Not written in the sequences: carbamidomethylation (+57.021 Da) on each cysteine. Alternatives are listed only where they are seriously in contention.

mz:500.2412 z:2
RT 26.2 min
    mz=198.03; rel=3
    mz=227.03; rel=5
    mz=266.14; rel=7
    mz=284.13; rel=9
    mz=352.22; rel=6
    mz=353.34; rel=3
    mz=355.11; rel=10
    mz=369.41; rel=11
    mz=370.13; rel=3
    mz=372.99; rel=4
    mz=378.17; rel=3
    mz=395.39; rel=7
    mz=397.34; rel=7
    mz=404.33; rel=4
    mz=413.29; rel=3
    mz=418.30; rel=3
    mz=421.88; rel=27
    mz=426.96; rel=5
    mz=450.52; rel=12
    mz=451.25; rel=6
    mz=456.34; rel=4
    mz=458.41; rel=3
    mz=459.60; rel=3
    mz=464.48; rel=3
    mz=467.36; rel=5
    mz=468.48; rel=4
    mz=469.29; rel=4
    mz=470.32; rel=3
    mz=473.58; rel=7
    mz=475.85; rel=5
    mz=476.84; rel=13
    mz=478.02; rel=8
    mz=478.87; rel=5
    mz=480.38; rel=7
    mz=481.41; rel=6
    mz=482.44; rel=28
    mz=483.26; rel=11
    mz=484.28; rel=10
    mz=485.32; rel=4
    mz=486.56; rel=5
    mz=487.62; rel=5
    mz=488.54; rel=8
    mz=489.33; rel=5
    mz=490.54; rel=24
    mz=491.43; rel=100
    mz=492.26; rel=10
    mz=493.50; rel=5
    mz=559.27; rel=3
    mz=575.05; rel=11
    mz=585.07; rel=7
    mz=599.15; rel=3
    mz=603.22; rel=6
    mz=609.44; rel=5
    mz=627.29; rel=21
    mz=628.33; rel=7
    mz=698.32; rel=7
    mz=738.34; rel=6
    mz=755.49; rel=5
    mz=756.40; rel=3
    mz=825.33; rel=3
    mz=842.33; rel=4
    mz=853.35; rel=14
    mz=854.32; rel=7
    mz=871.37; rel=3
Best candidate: (+27.99)-ESQETLHK
P(correct): 90%
Modified residues: formylation on the N-terminus | Formula: C41H66N12O17 | Monoisotopic mass: 998.4669 Da | Precursor error: +1.0 ppm | Matched intensity: 47% | Cleavages seen: 6 of 7 | Residues the ladder does not order: E4-T5
Ions assigned: 284.13 = y2+, 397.34 = y3+, 627.29 = y5+, 755.49 = y6+, 842.33 = y7+, 421.88 = y7++, 372.99 = b3+, 603.22 = b5+, 853.35 = b7+, 266.14 = y2-H2O+, 738.34 = y6-NH3+, 369.41 = y6-H2O++, 227.03 = b2-H2O+, 355.11 = b3-H2O+, 698.32 = b6-H2O+, 491.43 = precursor-H2O++, 628.33 = y5+ iso1, 756.40 = y6+ iso1, 854.32 = b7+ iso1

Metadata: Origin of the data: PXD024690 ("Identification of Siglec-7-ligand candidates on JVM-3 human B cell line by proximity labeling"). Taxon: Homo sapiens. Experimental condition: strain: JVM-3; material: cells; treatment: Siglec-7-Fc bait; extract: streptavidin pull-down of proximity-biotinylated proteins. Digested with trypsin. Peptides were fragmented with CID and the spectra were recorded on LTQ Orbitrap Elite. Fragment tolerance: 0.5 m/z.